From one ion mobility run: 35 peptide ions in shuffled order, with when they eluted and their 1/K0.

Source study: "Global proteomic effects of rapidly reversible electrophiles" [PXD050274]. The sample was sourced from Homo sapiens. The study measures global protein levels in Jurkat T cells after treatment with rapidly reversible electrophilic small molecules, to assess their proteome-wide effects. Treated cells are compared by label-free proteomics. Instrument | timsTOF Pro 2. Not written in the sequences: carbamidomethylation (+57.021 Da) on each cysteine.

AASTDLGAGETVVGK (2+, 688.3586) RT 24.9 min; 1/K0 = 0.942
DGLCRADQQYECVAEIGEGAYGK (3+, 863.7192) RT 33.2 min; 1/K0 = 0.920
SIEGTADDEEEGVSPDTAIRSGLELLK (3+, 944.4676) RT 43.0 min; 1/K0 = 1.008
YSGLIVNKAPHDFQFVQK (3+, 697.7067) RT 31.6 min; 1/K0 = 0.924
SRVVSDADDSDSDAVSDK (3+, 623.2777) RT 17.3 min; 1/K0 = 0.807
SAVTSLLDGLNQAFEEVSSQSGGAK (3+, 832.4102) RT 55.0 min; 1/K0 = 1.006
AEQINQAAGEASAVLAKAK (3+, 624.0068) RT 31.0 min; 1/K0 = 0.869
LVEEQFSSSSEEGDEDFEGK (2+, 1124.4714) RT 29.0 min; 1/K0 = 1.141
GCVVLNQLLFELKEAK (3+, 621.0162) RT 44.6 min; 1/K0 = 0.871
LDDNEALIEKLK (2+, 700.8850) RT 30.8 min; 1/K0 = 0.988
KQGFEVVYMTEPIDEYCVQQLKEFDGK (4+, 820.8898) RT 38.2 min; 1/K0 = 0.984
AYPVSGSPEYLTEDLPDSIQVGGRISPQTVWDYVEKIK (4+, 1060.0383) RT 49.3 min; 1/K0 = 1.131
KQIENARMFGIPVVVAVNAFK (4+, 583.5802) RT 42.1 min; 1/K0 = 0.878
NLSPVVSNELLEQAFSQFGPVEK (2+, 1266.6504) RT 50.6 min; 1/K0 = 1.267
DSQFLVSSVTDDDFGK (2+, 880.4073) RT 38.1 min; 1/K0 = 1.086
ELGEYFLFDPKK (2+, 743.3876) RT 38.3 min; 1/K0 = 1.000
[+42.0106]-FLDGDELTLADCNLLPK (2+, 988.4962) RT 52.6 min; 1/K0 = 1.180
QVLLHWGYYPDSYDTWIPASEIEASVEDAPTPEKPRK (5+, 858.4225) RT 44.2 min; 1/K0 = 1.025
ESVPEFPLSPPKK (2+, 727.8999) RT 31.1 min; 1/K0 = 0.979
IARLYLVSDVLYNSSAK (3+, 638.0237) RT 39.0 min; 1/K0 = 0.894
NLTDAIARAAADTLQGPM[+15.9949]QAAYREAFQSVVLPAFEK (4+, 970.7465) RT 51.8 min; 1/K0 = 0.940
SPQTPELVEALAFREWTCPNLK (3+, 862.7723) RT 45.6 min; 1/K0 = 1.044
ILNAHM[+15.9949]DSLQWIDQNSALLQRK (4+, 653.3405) RT 35.7 min; 1/K0 = 0.867
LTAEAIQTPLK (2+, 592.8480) RT 29.6 min; 1/K0 = 0.878
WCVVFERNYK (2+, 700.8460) RT 30.9 min; 1/K0 = 0.973
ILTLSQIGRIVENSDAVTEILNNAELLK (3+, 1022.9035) RT 56.1 min; 1/K0 = 1.040
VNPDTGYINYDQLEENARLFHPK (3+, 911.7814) RT 36.7 min; 1/K0 = 1.046
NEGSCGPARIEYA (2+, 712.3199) RT 24.6 min; 1/K0 = 0.941
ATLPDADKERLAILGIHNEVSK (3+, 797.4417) RT 31.9 min; 1/K0 = 1.028
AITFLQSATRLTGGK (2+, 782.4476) RT 35.1 min; 1/K0 = 1.063
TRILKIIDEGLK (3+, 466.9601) RT 19.8 min; 1/K0 = 0.740
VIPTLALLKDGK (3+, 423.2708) RT 35.5 min; 1/K0 = 0.728
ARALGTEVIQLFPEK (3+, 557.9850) RT 37.3 min; 1/K0 = 0.839
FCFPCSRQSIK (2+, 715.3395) RT 27.1 min; 1/K0 = 0.963
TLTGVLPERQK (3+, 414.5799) RT 23.6 min; 1/K0 = 0.733